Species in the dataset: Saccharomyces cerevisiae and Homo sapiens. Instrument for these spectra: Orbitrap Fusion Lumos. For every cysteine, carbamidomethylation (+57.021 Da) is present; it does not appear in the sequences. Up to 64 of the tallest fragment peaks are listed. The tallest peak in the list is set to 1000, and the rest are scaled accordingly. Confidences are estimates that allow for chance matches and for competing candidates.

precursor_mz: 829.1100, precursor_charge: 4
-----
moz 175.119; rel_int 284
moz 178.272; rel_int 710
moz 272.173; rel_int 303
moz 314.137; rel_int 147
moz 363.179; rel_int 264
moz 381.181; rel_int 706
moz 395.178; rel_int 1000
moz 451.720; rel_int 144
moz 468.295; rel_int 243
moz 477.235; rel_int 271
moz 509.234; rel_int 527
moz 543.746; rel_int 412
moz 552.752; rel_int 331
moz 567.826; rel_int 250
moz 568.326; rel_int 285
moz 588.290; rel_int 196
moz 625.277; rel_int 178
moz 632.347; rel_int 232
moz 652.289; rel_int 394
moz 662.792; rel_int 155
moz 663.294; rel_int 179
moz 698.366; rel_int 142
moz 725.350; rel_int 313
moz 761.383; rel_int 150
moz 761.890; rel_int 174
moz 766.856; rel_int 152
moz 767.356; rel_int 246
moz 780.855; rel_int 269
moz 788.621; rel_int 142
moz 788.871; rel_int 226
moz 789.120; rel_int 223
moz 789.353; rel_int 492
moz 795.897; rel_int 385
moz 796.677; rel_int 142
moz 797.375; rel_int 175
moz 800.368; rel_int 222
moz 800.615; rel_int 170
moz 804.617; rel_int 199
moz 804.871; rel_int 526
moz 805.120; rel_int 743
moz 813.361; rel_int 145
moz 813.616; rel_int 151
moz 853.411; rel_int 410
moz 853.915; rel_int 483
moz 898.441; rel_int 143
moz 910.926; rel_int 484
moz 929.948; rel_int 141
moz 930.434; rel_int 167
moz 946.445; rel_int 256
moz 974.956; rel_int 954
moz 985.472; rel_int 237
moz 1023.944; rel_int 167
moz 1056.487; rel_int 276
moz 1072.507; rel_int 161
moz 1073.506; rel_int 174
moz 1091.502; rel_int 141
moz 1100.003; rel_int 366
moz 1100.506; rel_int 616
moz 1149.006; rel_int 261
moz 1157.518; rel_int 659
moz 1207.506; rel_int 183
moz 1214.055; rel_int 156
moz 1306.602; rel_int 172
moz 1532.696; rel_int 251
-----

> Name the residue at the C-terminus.
R, that is, arginine.

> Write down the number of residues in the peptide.
30 residues long.

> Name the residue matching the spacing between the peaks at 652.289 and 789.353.
The difference is 137.064, which corresponds to histidine (H), residue mass 137.059.

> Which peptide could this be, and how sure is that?
RGM[Oxidation]AYGHIDSYGADDS[Phospho]EEEGAGPVERPPVR - 99%

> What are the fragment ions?
175.119 -> y1 +R, 468.295 -> y4 +PPV, 567.826 -> y11²⁺, 632.347 -> y12²⁺ +E, 761.383 -> y14²⁺ +EE, 1023.944 -> y19²⁺, 1149.006 -> y21²⁺ +SY, 652.289 -> b6, 789.353 -> b7 +H, 395.178 -> b7²⁺, 451.720 -> b8²⁺ +I, 509.234 -> b9²⁺ +D, 552.752 -> b10²⁺ +S, 662.792 -> b12²⁺ +YG, 795.897 -> y15-H3PO4²⁺, 853.411 -> y16-H3PO4²⁺, 910.926 -> y17-H3PO4²⁺, 946.445 -> y18-H3PO4²⁺, 974.956 -> y19-H3PO4²⁺, 1056.487 -> y20-H3PO4²⁺, 1100.003 -> y21-H3PO4²⁺, 1157.518 -> y22-H3PO4²⁺, 1214.055 -> y23-H3PO4²⁺, 588.290 -> b6-CH4SO, 725.350 -> b7-CH4SO, 543.746 -> b10-H2O²⁺, 625.277 -> b11-H2O²⁺, 804.617 -> p-H3PO4⁴⁺, 568.326 -> y11²⁺ 13C, 663.294 -> b12²⁺ 13C, 761.890 -> y14²⁺ 13C, 804.871 -> p-H3PO4⁴⁺ 13C, 805.120 -> p-H3PO4⁴⁺ 13C2, 853.915 -> y16-H3PO4²⁺ 13C, 1100.506 -> y21-H3PO4²⁺ 13C